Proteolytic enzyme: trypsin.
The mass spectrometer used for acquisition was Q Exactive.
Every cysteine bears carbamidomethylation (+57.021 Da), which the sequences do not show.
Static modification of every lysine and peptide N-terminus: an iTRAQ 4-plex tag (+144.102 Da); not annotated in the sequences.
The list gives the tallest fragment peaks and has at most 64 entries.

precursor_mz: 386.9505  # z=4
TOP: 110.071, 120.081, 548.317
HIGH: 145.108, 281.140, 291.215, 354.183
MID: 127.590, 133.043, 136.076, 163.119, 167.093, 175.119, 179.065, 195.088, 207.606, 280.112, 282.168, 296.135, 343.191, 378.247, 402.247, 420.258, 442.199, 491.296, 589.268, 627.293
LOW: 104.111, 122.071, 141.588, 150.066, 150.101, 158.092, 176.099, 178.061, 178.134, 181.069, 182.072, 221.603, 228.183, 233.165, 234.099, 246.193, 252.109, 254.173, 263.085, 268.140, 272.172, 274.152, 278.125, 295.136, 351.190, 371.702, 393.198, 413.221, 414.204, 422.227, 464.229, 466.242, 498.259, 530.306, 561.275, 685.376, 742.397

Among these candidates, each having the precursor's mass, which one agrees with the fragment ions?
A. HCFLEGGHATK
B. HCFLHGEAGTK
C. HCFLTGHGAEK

Option C. b and y ions matched in the spectrum: 8 for A, 8 for B and 15 for C.

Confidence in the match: high
Labelled peaks:
m/z 110.071: imm H
m/z 120.081: imm F
m/z 133.043: imm C(cam)
m/z 141.588: b1++
m/z 145.108: tag ion
m/z 167.093: int. GH-CO
m/z 195.088: int. GH
m/z 221.603: b2++
m/z 252.109: int. GHG
m/z 254.173: a1
m/z 278.125: int. TGH-H2O
m/z 282.168: b1
m/z 291.215: y1
m/z 295.136: b3++
m/z 296.135: int. TGH
m/z 343.191: y5++
m/z 371.702: y6++
m/z 393.198: b5-H2O++
m/z 402.247: y2-H2O
m/z 413.221: y7-H2O++
m/z 414.204: a2
m/z 420.258: y2
m/z 422.227: y7++
m/z 442.199: b2
m/z 491.296: y3
m/z 530.306: y4-H2O
m/z 548.317: y4
m/z 561.275: a3
m/z 589.268: b3
m/z 685.376: y5
m/z 742.397: y6